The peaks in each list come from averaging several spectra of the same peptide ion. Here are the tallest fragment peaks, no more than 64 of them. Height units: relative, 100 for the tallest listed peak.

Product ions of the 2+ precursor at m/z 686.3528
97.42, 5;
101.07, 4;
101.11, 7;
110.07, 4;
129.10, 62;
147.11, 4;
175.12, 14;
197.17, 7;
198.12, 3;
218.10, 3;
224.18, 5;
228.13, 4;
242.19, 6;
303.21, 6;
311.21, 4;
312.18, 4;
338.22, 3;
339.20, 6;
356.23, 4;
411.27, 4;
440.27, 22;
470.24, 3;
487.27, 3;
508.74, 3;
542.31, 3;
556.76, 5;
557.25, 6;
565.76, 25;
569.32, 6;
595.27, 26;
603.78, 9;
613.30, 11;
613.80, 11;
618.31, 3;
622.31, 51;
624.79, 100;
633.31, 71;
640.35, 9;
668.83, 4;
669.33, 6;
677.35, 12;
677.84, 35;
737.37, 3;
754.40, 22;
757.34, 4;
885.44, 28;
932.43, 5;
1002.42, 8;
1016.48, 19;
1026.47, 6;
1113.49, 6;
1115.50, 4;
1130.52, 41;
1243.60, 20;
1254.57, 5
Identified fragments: y1-H2O at 129.10 | y10++ at 622.31 | y9 at 1130.52 | prec-NH3++ at 677.84 | y7 at 885.44 | y9++ at 565.76 | y6 at 754.40 | y3 at 440.27 | y10 at 1243.60 | y8 at 1016.48 | prec-H2O++ at 677.35 | y10-NH3++ at 613.80 | b10++ at 613.30 | y5 at 640.35 | a1 at 101.11 | b3-NH3 at 339.20 | b2 at 242.19 | y2 at 303.21 | y9-NH3 at 1113.49 | y4 at 569.32 | y9-NH3++ at 557.25 | b2-H2O at 224.18 | b8 at 932.43 | b3 at 356.23 | immonium H at 110.07 | int. LN at 228.13 | y1 at 147.11 | b4 at 487.27 | b5 at 618.31 | b3-H2O at 338.22 | b4-NH3 at 470.24 | y6-NH3 at 737.37 | y8++ at 508.74
Proposed peptide: KLNMMNAEHRK, 0.99
Explained intensity: 60%; Protein match: Probable Fe(2+)-trafficking protein (yggX, P0A8P3); Protein positions: 54-64; Species: Escherichia coli

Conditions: Species of origin: Escherichia coli. Method used for fragmentation: HCD.